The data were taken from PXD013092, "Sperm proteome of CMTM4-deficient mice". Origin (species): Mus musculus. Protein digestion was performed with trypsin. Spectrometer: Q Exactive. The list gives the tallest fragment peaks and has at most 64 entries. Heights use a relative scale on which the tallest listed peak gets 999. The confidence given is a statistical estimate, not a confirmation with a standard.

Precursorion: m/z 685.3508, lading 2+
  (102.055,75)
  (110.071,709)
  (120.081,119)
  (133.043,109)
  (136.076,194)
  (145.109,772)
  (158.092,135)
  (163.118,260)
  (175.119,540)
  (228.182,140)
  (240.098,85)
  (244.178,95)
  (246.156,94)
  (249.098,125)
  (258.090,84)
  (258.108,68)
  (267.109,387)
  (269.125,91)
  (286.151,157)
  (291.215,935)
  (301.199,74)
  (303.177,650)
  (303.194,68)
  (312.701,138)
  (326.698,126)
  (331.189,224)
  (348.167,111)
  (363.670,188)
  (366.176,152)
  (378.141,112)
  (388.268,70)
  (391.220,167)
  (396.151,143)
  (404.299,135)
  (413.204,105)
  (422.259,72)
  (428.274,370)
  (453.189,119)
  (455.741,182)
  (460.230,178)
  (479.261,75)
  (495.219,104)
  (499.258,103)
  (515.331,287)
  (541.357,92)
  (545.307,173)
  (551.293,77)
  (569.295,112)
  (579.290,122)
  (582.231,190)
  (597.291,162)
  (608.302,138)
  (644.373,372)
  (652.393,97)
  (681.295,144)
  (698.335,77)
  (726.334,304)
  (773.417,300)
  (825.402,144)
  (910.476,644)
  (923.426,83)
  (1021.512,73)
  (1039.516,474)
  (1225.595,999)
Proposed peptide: [+144.1021]-WEHEVLEQR (99%)
Molecular formula: C58[13C]3H92N17[15N]O18 | Calculated monoisotopic mass: 1368.6908 Da | Precursor mass error: -2.7 ppm | Cleavages seen: 7 of 8 | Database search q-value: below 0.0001 | Protein match: Dynein regulatory complex subunit 4 (Gas8, Q60779) | Residues: 326-334 | Residues whose order the peaks leave open: L6-E7
Ions assigned:
  102.055 Imm-E
  110.071 Imm-H
  145.109 intact tag
  158.092 y1-NH3
  175.119 y1
  240.098 int EQ-H2O
  249.098 int EH-H2O
  258.108 int EQ
  267.109 int EH
  286.151 y2-NH3
  303.177 y2
  303.194 a1
  331.189 b1
  348.167 int HEV-H2O
  363.670 b4²⁺
  366.176 int HEV
  378.141 int EHE-H2O
  396.151 int EHE
  413.204 b5²⁺
  455.741 y7²⁺
  460.230 b2
  479.261 int HEVL
  495.219 int EHEV
  545.307 y4
  569.295 a3
  597.291 b3
  644.373 y5
  698.335 a4
  726.334 b4
  773.417 y6
  825.402 b5
  910.476 y7
  1021.512 y8-H2O
  1039.516 y8